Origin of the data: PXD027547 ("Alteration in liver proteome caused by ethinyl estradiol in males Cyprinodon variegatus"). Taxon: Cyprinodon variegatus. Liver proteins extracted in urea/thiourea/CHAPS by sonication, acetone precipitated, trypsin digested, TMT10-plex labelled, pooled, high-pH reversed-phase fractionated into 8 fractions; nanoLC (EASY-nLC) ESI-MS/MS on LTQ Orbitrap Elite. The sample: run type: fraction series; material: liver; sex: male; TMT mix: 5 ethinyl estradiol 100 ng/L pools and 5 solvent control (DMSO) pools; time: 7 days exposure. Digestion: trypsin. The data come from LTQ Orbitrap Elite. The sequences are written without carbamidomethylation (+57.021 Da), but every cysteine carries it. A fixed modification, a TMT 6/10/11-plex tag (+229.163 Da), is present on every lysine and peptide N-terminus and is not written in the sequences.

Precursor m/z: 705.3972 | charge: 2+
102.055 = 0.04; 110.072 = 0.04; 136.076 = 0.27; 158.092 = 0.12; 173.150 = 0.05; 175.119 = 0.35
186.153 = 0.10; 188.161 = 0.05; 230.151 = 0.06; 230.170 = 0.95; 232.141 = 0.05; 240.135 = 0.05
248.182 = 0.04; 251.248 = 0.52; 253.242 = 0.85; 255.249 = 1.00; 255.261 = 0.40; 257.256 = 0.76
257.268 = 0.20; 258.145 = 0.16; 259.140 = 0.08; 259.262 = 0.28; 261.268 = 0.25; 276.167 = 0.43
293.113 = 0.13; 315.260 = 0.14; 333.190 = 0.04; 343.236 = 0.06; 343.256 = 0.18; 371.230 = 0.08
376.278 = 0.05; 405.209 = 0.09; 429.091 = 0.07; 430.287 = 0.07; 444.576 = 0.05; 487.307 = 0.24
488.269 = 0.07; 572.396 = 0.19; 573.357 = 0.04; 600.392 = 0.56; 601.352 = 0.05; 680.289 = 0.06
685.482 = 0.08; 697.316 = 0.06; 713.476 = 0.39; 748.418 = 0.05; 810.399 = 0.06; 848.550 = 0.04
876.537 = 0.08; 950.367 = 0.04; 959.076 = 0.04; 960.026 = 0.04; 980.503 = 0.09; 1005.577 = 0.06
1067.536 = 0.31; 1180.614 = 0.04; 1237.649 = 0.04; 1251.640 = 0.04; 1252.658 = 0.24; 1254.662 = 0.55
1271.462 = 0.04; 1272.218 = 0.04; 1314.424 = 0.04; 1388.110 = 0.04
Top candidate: ISGLIYEETR
Posterior probability: 0.99
Formula: C60[13C]4H105N14[15N]O20
Monoisotopic mass: 1408.7765 Da
Precursor error: +2.4 ppm
Share of listed intensity explained: 45%
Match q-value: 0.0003
Residues whose order the peaks leave open: none
Peak assignments:
- 102.055: E immonium
- 136.076: Y immonium
- 158.092: y1-17
- 175.119: y1
- 230.170: whole tag
- 240.135: internal SGL-18
- 258.145: internal SGL
- 259.140: y2-17
- 276.167: y2
- 315.260: a1
- 343.256: b1
- 371.230: internal SGLI
- 405.209: y3
- 430.287: b2
- 487.307: b3
- 572.396: a4
- 600.392: b4
- 680.289: y5-17
- 685.482: a5
- 697.316: y5
- 713.476: b5
- 810.399: y6
- 876.537: b6
- 980.503: y8
- 1005.577: b7
- 1067.536: y9